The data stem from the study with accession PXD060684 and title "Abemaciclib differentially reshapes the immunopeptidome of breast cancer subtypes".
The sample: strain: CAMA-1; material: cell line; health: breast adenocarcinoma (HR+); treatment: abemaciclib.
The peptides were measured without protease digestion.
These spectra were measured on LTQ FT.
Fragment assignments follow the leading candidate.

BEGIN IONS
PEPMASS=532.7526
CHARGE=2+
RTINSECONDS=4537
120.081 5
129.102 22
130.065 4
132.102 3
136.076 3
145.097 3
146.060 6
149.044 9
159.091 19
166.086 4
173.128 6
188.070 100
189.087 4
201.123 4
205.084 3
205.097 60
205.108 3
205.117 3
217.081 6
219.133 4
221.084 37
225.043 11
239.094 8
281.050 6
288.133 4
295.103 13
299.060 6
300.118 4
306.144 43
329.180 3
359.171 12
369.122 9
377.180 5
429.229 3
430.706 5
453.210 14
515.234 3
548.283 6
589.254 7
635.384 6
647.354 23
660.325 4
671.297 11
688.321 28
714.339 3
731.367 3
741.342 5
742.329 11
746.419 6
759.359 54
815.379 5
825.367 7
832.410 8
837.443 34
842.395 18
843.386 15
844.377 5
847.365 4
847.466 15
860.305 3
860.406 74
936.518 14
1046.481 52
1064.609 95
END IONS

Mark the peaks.
  205.097 y1 +W
  306.144 y2 +T
  377.180 y3 +A
  589.254 b5
  688.321 b6 +V
  759.359 b7 +A
  860.406 b8 +T
  430.706 b8++
  288.133 y2-H2O
  359.171 y3-H2O
  815.379 y7-H2O
  671.297 b6-NH3
  741.342 b7-H2O
  742.329 b7-NH3
  842.395 b8-H2O
  843.386 b8-NH3
  660.325 a6
  731.367 a7
  832.410 a8
  329.180 GVAT internal
  159.091 immonium W

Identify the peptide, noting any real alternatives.
KCWNGVATW (high, 99%)

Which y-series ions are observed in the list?
y1, y2 and y3.

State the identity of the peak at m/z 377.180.
Peak at m/z 377.180, assigned y3: the last 3 residues (ATW), charge 1+.

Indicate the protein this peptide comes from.
Anaphase-promoting complex subunit 11 (ANAPC11, Q9NYG5), residues 6 to 14.